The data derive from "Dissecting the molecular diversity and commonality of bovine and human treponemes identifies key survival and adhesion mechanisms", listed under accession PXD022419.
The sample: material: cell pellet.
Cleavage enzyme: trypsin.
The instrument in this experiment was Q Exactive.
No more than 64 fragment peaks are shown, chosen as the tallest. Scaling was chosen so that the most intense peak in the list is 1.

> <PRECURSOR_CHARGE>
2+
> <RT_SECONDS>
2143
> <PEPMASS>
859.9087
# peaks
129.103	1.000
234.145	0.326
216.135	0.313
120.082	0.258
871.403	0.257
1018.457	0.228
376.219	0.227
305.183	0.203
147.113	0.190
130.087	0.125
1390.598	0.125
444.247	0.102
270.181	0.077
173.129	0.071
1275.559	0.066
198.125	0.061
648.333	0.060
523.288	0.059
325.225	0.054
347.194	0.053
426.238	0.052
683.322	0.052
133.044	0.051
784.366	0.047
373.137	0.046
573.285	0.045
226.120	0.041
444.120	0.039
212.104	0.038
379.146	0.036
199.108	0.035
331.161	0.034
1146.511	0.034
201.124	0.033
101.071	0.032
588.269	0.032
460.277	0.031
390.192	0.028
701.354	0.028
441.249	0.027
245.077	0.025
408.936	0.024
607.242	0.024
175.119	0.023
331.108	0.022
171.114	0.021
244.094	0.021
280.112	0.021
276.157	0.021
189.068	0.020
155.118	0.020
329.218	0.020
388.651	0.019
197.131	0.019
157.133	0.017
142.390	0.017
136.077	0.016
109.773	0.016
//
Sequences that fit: {"LSKDEQFSTC[Carbamidomethyl]FAASK": "firm"}
Mods: carbamidomethylation on C10 | Monoisotopic mass: 1717.7981 Da | Error: +2.7 ppm
Ion assignments: immonium Q (101.071) | immonium F (120.082) | y_1-H2O (129.103) | y_1-NH3 (130.087) | immonium C(cam) (133.044) | y_1 (147.113) | a_2 (173.129) | b_2 (201.124) | y_2-H2O (216.135) | y_2 (234.145) | internal DE (245.077) | y_3 (305.183) | b_3 (329.218) | internal SKD (331.161) | internal DEQ (373.137) | y_4 (376.219) | internal C[Carbamidomethyl]FA (379.146) | b_4-H2O (426.238) | b_4 (444.247) | y_5 (523.288) | b_5 (573.285) | y_6 (683.322) | b_6 (701.354) | y_7 (784.366) | y_8 (871.403) | y_9 (1018.457) | y_10 (1146.511) | y_11 (1275.559) | y_12 (1390.598)